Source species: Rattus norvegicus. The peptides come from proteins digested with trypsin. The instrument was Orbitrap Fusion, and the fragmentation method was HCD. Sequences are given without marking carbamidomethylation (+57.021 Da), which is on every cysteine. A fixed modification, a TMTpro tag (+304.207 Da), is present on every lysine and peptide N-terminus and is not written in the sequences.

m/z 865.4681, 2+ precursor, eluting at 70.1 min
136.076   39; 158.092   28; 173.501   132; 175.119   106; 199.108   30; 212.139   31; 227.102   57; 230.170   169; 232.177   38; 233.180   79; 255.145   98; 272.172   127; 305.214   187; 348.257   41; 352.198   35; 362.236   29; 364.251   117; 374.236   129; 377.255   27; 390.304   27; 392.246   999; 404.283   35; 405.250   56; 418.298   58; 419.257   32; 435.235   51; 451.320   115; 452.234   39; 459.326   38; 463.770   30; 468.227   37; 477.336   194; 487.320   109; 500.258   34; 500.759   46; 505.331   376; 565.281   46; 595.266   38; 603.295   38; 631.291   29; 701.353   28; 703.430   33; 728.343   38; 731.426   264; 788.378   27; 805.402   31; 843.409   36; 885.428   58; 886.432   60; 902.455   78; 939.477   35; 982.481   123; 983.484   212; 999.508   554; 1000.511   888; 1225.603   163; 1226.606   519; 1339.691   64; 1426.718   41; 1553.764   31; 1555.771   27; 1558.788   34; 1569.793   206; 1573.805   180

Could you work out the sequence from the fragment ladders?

The uncharged mass of the precursor at m/z 865.4681 (2+) is 1728.922 Da.

Series: y; read from: C-terminus; start: water plus a proton (19.018):
y1 175.119: +156.101 = R
y2 272.172: +97.053 = P
y3 435.235: +163.063 = Y
y4 595.266: +160.031 = C(+57.02)
y6 805.402: +210.136 = tentatively L/I + P, order unknown
y7 902.455: +97.053 = P
y8 999.508: +97.053 = P
y10 1225.603: +226.095 = tentatively E + P, order unknown
Spacing between the final y ion and MH+: 504.33 = tentatively L/I + S, or T + V, after taking off the terminal +304.21, order unknown

b ladder from the N-terminus, baseline proton = 1.007:
b1 392.246: +391.239 = S with the terminal +304.21
b2 505.331: +113.085 = L/I
b4 731.426: +226.095 = tentatively E + P, order unknown

Together the steps give SL<gap 226.095>PP<gap 210.136>CYPR, with each open stretch written as its mass. L is written for L/I.

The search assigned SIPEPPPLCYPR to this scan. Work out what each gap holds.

PE weighs 226.095, for the gap of 226.095.
PL weighs 210.137, for the gap of 210.136.
The peptide's calculated mass is 1728.919 Da.

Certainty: very high, 99%
Assignments:
Y immonium 136.076
y1-NH3 158.092
y1 175.119
internal PE-CO 199.108
internal PE 227.102
y2-NH3 255.145
y2 272.172
intact tag 305.214
a1 364.251
b1 392.246
internal PPPL 405.250
y3 435.235
internal PPLC 468.227
a2 477.336
b2-H2O 487.320
y8^2+ 500.258
b2 505.331
internal PPPLC 565.281
y4 595.266
internal PPLCY 631.291
a4 703.430
internal PPPLCY 728.343
b4 731.426
y6-NH3 788.378
y6 805.402
y7-NH3 885.428
y7-NH3 isotope 886.432
y7 902.455
y8-NH3 982.481
y8 999.508
y10 1225.603